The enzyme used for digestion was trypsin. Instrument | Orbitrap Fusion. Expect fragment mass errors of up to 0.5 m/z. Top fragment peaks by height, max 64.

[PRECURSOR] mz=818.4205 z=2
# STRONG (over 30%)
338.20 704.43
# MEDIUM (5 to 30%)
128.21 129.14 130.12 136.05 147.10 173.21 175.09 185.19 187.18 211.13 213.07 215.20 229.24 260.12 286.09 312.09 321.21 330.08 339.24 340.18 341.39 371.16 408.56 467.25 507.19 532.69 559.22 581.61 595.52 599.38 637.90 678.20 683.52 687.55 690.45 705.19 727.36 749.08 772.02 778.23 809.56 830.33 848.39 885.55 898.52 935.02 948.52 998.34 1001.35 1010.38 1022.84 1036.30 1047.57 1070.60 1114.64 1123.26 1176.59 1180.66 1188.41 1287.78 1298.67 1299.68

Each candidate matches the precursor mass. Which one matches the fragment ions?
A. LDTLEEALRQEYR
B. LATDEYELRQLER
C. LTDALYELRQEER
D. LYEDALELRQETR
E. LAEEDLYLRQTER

Option: A; peptide: LDTLEEALRQEYR. b and y ions with a match: 12 for A, 4 for B, 4 for C, 2 for D and 2 for E.

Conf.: confident, 99%
Ions assigned:
704.43 y11++
338.20 y2+
1298.67 b11+
175.09 y1+
330.08 b3+
1047.57 y8-NH3+
136.05 imm. Y
809.56 parent-H2O++
229.24 b2+
595.52 y4+
1176.59 y9-NH3+
321.21 y2-NH3+
467.25 y3+
1299.68 b11+ M+1
683.52 b6-H2O+
312.09 b3-H2O+
211.13 b2-H2O+
885.55 b8+